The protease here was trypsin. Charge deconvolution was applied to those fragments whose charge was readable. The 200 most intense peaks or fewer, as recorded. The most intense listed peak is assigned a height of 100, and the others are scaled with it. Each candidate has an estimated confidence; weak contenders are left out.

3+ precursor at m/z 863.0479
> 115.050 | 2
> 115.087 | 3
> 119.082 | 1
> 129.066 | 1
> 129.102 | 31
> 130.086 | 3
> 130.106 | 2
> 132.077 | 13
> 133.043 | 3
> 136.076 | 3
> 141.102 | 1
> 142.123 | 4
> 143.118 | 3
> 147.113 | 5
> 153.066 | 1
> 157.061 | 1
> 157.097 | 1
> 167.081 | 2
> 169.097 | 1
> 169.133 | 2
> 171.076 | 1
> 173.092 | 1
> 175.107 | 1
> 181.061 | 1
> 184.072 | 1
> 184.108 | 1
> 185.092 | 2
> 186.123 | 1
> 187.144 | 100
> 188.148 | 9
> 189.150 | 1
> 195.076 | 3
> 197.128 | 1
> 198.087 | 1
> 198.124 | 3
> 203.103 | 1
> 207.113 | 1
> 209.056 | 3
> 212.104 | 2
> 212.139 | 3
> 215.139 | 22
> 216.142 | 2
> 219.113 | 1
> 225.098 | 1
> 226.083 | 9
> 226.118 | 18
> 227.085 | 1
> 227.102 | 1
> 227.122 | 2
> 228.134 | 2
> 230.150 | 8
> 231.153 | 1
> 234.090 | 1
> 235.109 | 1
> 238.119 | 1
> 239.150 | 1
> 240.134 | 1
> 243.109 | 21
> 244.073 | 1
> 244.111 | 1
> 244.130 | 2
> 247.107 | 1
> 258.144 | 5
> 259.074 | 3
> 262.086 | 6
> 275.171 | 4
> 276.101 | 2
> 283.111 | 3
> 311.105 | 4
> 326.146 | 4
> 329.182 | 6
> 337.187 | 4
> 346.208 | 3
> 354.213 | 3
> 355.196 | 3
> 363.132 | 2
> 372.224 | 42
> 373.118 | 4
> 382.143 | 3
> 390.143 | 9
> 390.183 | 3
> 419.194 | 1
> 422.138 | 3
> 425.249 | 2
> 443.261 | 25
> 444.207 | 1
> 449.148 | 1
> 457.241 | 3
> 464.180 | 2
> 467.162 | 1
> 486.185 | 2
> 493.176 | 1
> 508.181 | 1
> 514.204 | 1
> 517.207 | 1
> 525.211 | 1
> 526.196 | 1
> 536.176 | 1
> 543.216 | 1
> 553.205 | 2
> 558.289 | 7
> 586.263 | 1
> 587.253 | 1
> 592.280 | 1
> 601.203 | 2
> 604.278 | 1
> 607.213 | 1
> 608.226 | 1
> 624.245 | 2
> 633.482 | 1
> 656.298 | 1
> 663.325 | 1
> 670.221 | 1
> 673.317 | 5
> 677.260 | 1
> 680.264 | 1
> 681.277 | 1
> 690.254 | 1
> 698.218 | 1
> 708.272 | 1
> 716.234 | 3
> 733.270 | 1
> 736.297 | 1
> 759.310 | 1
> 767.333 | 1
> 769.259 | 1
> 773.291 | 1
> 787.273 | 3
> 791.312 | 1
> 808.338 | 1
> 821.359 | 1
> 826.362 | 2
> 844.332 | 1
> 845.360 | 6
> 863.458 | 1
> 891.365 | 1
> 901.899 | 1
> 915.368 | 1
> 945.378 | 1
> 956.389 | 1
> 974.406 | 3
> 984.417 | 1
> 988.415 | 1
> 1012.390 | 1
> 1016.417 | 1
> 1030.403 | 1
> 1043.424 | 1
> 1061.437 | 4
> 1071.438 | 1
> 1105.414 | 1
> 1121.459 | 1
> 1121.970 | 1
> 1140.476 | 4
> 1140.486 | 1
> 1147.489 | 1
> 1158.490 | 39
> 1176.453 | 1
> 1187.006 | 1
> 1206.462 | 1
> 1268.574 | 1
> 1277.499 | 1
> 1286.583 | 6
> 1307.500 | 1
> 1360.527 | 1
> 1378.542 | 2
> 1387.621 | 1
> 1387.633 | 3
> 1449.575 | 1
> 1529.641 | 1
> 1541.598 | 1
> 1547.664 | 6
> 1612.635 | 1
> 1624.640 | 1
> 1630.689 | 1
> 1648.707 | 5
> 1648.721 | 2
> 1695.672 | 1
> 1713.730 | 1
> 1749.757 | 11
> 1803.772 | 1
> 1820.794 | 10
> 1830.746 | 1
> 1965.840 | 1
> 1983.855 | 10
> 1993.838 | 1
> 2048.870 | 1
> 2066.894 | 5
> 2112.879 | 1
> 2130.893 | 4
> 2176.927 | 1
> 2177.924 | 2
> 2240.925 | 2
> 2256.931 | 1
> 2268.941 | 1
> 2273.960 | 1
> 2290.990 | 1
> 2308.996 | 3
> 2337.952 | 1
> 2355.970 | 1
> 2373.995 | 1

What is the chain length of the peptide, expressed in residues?
The peptide is 23 residues long.

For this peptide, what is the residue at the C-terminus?
Residue: lysine (K).

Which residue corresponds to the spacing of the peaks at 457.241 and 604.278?
Gap 147.037: methionine (M) with oxidation, residue mass 147.035.

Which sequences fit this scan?
TINQM(ox)YATTC(cam)TKPSEGDDDAPQK
Estimated confidence: 0.99

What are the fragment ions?
187.14 a2, 372.22 y3, 1158.49 y11, 129.10 y1-H2O, 443.26 y4, 215.14 b2, 243.11 internal NQ, 226.12 internal PQ, 1749.76 y16, 1820.79 y17, 1983.86 y18, 188.15 a2 13C, 390.14 internal NQM(ox), 230.15 internal TK, 558.29 y5, 1286.58 y12, 329.18 b3, 845.36 y8, 262.09 internal TC(cam), 1547.66 y14, 147.11 y1, 673.32 y6, 2066.89 y19-CH4SO, 1648.71 y15, 258.14 y2-NH3, 2130.89 y19, 311.11 internal M(ox)Y, 1140.48 y11-H2O, 275.17 y2, 1061.44 y10, 136.08 immonium Y, 133.04 immonium C(cam), 130.09 y1-NH3, 382.14 internal M(ox)YA, 355.20 y3-NH3, 354.21 y3-H2O, 457.24 b4, 974.41 y9, 2309.00 y21-CH4SO, 283.11 internal M(ox)Y-CO, 390.18 internal C(cam)TK, 198.12 internal PQ-CO, 212.14 internal TK-H2O, 1387.63 y13, 553.21 internal NQM(ox)Y, 464.18 internal TTC(cam)T, 276.10 internal QM(ox), 363.13 internal TTC(cam), 216.14 b2 13C, 425.25 y4-H2O, 185.09 internal PS, 167.08 internal PS-H2O, 486.19 internal PSEGD, 228.13 internal IN, 227.12 internal PQ 13C, 130.11 y1-H2O 13C, 2240.93 y20-H2O, 604.28 b5, 234.09 internal TC(cam)-CO, 244.11 internal NQ 13C, 1121.46 y20-NH3^2, 235.11 internal YA, 203.10 internal TT, 141.10 internal AP-CO, 1965.84 y18-H2O, 1803.77 y17-NH3, 587.25 b5-NH3, 169.10 internal AP, 157.10 internal PS-CO, 207.11 internal YA-CO, 2355.97 y21-NH3, 586.26 b5-H2O, 231.15 internal TK 13C, 197.13 b2-H2O, 1630.69 y15-H2O, 173.09 internal AT, 1529.64 y14-H2O, 2112.88 y19-H2O, 956.39 y9-H2O, 1043.42 y10-H2O, 1268.57 y12-H2O, 901.90 y17-H2O^2, 189.15 a2 13C2, 1187.01 y21^2, 244.07 internal TC(cam)-H2O, 175.11 internal TT-CO, 767.33 b6